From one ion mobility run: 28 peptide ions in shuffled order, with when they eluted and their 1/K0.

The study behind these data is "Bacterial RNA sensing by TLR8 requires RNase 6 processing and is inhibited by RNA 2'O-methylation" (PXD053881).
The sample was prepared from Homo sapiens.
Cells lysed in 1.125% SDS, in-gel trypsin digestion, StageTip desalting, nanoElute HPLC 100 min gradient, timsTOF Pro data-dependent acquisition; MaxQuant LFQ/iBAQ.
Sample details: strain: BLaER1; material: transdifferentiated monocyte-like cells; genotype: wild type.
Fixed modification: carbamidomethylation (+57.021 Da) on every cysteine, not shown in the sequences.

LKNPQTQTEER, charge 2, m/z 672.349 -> 1/K0 0.966, RT 6.4 min
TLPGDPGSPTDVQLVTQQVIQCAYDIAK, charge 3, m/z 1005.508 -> 1/K0 1.167, RT 93.9 min
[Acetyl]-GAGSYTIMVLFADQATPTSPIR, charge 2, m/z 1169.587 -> 1/K0 1.402, RT 89.7 min
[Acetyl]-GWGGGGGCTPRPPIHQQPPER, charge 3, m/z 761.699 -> 1/K0 0.929, RT 37.6 min
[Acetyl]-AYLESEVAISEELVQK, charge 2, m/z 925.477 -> 1/K0 1.234, RT 82.6 min
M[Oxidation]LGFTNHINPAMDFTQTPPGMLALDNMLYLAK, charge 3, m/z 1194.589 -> 1/K0 1.140, RT 92.5 min
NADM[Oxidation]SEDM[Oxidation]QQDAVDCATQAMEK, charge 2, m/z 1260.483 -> 1/K0 1.247, RT 45.7 min
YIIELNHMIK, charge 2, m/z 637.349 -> 1/K0 0.950, RT 18.5 min
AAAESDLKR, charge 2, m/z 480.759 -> 1/K0 0.831, RT 4.3 min
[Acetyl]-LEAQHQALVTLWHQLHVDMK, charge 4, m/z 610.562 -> 1/K0 0.838, RT 82.9 min
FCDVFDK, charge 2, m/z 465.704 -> 1/K0 0.799, RT 35.7 min
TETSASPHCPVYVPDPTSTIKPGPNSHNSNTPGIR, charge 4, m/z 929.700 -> 1/K0 1.059, RT 46.2 min
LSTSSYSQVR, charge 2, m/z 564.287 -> 1/K0 0.879, RT 16.6 min
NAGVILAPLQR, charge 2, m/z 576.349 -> 1/K0 0.884, RT 51.9 min
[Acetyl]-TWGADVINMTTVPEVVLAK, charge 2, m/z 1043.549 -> 1/K0 1.254, RT 91.4 min
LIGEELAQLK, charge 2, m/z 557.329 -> 1/K0 0.896, RT 58.1 min
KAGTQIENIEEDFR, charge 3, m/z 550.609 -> 1/K0 0.825, RT 48.7 min
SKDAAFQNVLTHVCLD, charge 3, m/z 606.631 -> 1/K0 0.797, RT 68.9 min
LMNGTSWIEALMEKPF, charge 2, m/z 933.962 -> 1/K0 1.131, RT 93.6 min
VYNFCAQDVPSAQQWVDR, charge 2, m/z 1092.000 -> 1/K0 1.207, RT 70.8 min
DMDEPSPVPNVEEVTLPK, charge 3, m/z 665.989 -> 1/K0 0.843, RT 87.1 min
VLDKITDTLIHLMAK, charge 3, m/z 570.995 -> 1/K0 0.855, RT 84.5 min
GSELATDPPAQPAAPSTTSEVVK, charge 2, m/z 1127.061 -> 1/K0 1.257, RT 44.0 min
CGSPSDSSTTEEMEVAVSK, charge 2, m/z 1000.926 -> 1/K0 1.115, RT 38.9 min
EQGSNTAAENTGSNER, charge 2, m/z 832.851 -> 1/K0 1.007, RT 4.5 min
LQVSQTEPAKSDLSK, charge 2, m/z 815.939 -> 1/K0 1.078, RT 36.2 min
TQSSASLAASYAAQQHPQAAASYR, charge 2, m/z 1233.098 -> 1/K0 1.338, RT 38.0 min
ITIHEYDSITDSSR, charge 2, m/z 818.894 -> 1/K0 1.051, RT 36.9 min